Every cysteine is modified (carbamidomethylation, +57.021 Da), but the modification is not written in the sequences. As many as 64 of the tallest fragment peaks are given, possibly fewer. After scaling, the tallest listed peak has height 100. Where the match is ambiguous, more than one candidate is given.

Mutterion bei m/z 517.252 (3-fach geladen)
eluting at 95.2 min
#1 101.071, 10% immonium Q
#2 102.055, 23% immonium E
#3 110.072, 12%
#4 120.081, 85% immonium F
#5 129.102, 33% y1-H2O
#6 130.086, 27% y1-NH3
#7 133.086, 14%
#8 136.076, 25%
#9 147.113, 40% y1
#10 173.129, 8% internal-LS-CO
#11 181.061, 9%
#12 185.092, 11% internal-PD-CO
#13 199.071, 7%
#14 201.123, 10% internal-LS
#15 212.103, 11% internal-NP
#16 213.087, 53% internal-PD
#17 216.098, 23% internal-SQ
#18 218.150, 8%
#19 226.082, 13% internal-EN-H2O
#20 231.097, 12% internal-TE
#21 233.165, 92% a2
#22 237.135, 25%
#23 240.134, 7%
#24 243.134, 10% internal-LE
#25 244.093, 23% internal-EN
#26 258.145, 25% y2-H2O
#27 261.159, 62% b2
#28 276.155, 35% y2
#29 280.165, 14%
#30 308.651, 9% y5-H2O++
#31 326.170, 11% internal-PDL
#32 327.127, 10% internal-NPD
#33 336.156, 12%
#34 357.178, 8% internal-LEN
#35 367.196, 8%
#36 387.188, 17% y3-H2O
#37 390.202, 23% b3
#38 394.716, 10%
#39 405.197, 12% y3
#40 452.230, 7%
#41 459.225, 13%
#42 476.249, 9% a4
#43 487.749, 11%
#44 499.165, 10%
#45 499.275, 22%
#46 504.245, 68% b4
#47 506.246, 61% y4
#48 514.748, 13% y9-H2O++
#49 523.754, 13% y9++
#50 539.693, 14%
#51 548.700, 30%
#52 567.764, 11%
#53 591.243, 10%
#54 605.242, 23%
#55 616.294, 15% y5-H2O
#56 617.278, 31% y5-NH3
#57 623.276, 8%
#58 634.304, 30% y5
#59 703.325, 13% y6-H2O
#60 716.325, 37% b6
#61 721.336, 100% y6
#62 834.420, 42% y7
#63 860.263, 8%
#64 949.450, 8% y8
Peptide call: FLENPDLSQTEEK, 0.99
Modifications: none; Formula: C67H104N16O26; Monoisotopic mass: 1548.7308 Da; Share of listed intensity explained: 78%; Bonds covered: 11 of 12; From protein: Ribosome assembly protein METTL17, mitochondrial (METTL17, Q9H7H0); Protein positions: 117-129; Protein's organism: Homo sapiens

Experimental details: Species of origin: Homo sapiens. Sample conditions: material: colorectal tissue, microdissected cells (FFPE); clinical group: adenoma. Digestion was done with trypsin. Peptide fragmentation: HCD.